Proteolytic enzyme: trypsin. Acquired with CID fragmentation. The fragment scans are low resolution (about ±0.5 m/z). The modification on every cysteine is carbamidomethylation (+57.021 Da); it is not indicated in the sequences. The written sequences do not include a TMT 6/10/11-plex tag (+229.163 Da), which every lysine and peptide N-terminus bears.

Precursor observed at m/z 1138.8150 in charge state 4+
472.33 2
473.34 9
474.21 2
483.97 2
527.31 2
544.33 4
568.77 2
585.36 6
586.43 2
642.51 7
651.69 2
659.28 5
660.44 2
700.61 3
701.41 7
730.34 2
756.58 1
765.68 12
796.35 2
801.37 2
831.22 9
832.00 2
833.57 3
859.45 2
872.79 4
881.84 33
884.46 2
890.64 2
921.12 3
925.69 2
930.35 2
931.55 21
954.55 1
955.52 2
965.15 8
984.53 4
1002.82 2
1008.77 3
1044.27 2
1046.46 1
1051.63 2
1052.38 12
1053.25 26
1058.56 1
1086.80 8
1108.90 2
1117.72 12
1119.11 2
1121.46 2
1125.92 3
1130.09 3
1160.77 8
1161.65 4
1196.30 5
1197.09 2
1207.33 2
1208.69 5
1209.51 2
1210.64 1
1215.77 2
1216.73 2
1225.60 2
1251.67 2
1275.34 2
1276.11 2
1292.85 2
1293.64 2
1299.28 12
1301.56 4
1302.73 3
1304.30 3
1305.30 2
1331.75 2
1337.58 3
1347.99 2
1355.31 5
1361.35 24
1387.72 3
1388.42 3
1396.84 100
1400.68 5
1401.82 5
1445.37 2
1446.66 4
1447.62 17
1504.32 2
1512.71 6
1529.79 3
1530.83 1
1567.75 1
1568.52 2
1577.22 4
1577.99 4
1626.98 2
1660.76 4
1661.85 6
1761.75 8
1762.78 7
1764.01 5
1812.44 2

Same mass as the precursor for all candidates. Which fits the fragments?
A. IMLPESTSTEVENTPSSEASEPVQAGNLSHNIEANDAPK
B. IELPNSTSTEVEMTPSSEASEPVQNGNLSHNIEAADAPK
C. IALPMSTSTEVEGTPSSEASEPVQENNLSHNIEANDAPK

B

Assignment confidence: very high
Peaks accounted for:
473.34 → y2
544.33 → y3
659.28 → y4
730.34 → y5
833.57 → y14++
1052.38 → y18++
1196.30 → y21++
1304.30 → y23++
931.55 → y25+++
1446.66 → y26++
1361.35 → y37+++
472.33 → b2
585.36 → b3
796.35 → b5
984.53 → b7
1301.56 → b10
1400.68 → b11
765.68 → b12++
1660.76 → b13
831.22 → b13++
1761.75 → b14
881.84 → b14++
1160.77 → y20++ or b20++
474.21 → y2 iso1
586.43 → b3 iso1
660.44 → y4 iso1
1302.73 → b10 iso1
1401.82 → b11 iso1
1762.78 → b14 iso1